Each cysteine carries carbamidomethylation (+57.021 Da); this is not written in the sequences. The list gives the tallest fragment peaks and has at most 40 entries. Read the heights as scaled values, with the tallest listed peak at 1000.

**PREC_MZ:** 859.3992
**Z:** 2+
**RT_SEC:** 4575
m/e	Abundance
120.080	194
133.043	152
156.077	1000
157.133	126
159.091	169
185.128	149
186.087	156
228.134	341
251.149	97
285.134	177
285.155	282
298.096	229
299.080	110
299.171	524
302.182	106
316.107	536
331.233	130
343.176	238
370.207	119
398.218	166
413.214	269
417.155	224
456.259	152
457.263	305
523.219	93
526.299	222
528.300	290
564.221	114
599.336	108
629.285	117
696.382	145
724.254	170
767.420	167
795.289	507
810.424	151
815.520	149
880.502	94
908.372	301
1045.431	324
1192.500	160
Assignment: [Carbamyl]-ALGQLFHIACFTCH
Conf.: almost certain
Also possible: none in contention
Elemental formula: C76H112N22O20S2; Share of listed intensity explained: 74%; Bonds covered: 12 of 13; Protein: Zyxin (ZYX, Q15942); Residues: 400-413; Neutral mass: 1716.784 Da; Stretches of unproven order: A1-L2
Ions assigned: 120.080 (imm. F); 133.043 (imm. C(cam)); 156.077 (y1); 157.133 (int. IA-CO); 185.128 (int. IA); 186.087 (int. GQ); 228.134 (b2); 251.149 (int. HI); 285.134 (int. FH); 285.155 (b3); 298.096 (y2-H2O); 299.171 (int. LGQ); 316.107 (y2); 398.218 (int. LFH); 413.214 (b4); 417.155 (y3); 523.219 (y8 2+); 526.299 (b5); 564.221 (y4); 724.254 (y5); 795.289 (y6); 810.424 (b7); 908.372 (y7); 1045.431 (y8); 1192.500 (y9)

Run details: The sample derives from Homo sapiens. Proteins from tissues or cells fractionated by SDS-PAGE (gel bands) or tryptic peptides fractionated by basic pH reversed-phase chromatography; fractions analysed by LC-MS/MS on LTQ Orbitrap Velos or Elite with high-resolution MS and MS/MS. Sample conditions: clinical group: histologically normal; time: adult; material: monocytes; extract: basic reversed-phase peptide fractionation; method: basic reversed-phase fractionation, LTQ Orbitrap Elite; fraction: 06. Which fragmentation method? HCD.